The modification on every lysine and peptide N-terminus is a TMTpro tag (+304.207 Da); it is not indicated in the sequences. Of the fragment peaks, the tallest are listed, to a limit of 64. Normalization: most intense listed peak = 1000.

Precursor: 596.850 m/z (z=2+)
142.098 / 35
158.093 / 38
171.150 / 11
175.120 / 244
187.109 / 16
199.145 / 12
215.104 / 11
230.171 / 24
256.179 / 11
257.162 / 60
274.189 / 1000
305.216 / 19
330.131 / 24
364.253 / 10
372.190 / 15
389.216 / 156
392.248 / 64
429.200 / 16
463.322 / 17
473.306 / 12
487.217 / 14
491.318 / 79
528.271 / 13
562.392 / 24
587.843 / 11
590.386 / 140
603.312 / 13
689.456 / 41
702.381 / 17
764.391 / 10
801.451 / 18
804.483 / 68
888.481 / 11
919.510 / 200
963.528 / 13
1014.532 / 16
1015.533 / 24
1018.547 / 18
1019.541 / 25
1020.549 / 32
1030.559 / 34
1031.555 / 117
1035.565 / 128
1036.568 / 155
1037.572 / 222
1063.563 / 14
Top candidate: SVVVDDVR
Confidence: firm
Modifications: only the fixed ones
Formula: C45[13C]7H90N12[15N]2O17
Explained intensity: 73%
Backbone bonds with an ion: 7 of 7
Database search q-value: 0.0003
Protein match: 5-oxoprolinase (Oplah, Q8K010)
Precursor neutral mass: 1191.685 Da
Order not shown by the fragments: none
Peak identities: {"175.120": "y1", "274.189": "y2", "389.216": "y3", "603.312": "y5", "702.381": "y6", "801.451": "y7", "392.248": "b1", "491.318": "b2", "590.386": "b3", "689.456": "b4", "804.483": "b5", "919.510": "b6", "158.093": "y1-NH3", "256.179": "y2-H2O", "257.162": "y2-NH3", "372.190": "y3-NH3", "487.217": "y4-NH3", "473.306": "b2-H2O", "364.253": "a1", "463.322": "a2", "562.392": "a3", "587.843": "parent-H2O++", "171.150": "int(VV-CO)", "187.109": "int(VD-CO)", "199.145": "int(VV)", "215.104": "int(VD)", "330.131": "int(VDD)", "429.200": "int(VVDD)", "305.216": "cleaved tag"}

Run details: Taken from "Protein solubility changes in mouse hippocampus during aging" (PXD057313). The sample was prepared from Mus musculus. Conditions of this sample: run type: fraction series; material: hippocampus; fraction: 27. The digest was prepared with trypsin. Acquired on Orbitrap Exploris 480 with HCD.